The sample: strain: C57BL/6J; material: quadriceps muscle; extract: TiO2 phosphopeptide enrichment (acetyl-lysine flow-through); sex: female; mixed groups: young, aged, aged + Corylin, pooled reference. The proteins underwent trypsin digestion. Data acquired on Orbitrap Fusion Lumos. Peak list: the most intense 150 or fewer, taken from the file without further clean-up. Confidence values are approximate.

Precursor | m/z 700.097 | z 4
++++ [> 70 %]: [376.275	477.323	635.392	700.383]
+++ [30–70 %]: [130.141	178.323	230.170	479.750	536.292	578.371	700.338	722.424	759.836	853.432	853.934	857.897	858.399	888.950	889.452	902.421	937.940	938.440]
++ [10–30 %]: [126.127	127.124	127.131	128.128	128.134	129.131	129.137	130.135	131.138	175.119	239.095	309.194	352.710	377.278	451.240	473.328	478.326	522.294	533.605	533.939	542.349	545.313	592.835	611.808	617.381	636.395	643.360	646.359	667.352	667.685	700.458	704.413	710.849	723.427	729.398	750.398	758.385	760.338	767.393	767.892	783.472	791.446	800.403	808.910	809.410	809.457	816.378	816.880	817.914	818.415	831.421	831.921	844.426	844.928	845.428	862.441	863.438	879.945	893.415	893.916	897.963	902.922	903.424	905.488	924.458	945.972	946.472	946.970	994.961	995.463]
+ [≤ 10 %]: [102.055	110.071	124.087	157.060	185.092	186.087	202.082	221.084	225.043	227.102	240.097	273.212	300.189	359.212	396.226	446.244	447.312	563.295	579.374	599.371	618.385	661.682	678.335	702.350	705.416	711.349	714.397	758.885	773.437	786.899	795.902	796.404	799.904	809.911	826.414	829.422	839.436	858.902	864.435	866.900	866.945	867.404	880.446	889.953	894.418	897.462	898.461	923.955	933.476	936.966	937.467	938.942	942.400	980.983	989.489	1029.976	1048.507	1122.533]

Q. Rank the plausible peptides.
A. (tmt)-ESVTT(ph)DAGRYEITAANSSGTTK(tmt)
Conf.: fairly high, 85%
Other possibilities: (tmt)-ESVT(ph)TDAGRYEITAANSSGTTK(tmt) (very low, 15%)
The peaks do not settle the modification site.

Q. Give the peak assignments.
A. 376.275 -> y1 | 477.323 -> y2 | 578.371 -> y3 | 635.392 -> y4 | 722.424 -> y5 | 809.457 -> y6 | 359.212 -> b1 | 446.244 -> b2 | 545.313 -> b3 | 646.359 -> b4 | 942.400 -> b6 | 759.836 -> b11 2+ | 816.378 -> b12 2+ | 866.900 -> b13 2+ | 902.421 -> b14 2+ | 937.940 -> b15 2+ | 994.961 -> b16 2+ | 617.381 -> y4-H2O | 309.194 -> y4-H2O 2+ | 704.413 -> y5-H2O | 352.710 -> y5-H2O 2+ | 791.446 -> y6-H2O | 396.226 -> y6-H2O 2+ | 905.488 -> y7-H2O | 729.398 -> b5-H3PO4 | 844.426 -> b6-H3PO4 | 710.849 -> b11-H3PO4 2+ | 767.393 -> b12-H3PO4 2+ | 817.914 -> b13-H3PO4 2+ | 857.897 -> b13-H2O 2+ | 853.432 -> b14-H3PO4 2+ | 893.415 -> b14-H2O 2+ | 888.950 -> b15-H3PO4 2+ | 945.972 -> b16-H3PO4 2+ | 989.489 -> b17-H3PO4 2+ | 186.087 -> internal AN | 202.082 -> internal NS | 102.055 -> Imm-E | 230.170 -> tag ion | 126.127 -> reporter ion | 127.124 -> reporter ion | 127.131 -> reporter ion | 128.128 -> reporter ion | 128.134 -> reporter ion | 129.131 -> reporter ion | 129.137 -> reporter ion | 130.135 -> reporter ion | 130.141 -> reporter ion | 131.138 -> reporter ion | 377.278 -> y1 13C | 478.326 -> y2 13C | 579.374 -> y3 13C | 618.385 -> y4-H2O 13C | 636.395 -> y4 13C | 705.416 -> y5-H2O 13C | 711.349 -> b11-H3PO4 2+ 13C | 723.427 -> y5 13C | 760.338 -> b11 2+ 13C | 767.892 -> b12-H3PO4 2+ 13C | 816.880 -> b12 2+ 13C | 818.415 -> b13-H3PO4 2+ 13C | 845.428 -> b6-H3PO4 13C | 853.934 -> b14-H3PO4 2+ 13C | 858.399 -> b13-H2O 2+ 13C | 858.902 -> b13-H2O 2+ 13C2 | 867.404 -> b13 2+ 13C | 889.452 -> b15-H3PO4 2+ 13C | 889.953 -> b15-H3PO4 2+ 13C2 | 893.916 -> b14-H2O 2+ 13C | 894.418 -> b14-H2O 2+ 13C2 | 902.922 -> b14 2+ 13C | 903.424 -> b14 2+ 13C2 | 938.440 -> b15 2+ 13C | 938.942 -> b15 2+ 13C2 | 946.472 -> b16-H3PO4 2+ 13C | 946.970 -> b16-H3PO4 2+ 13C2 | 995.463 -> b16 2+ 13C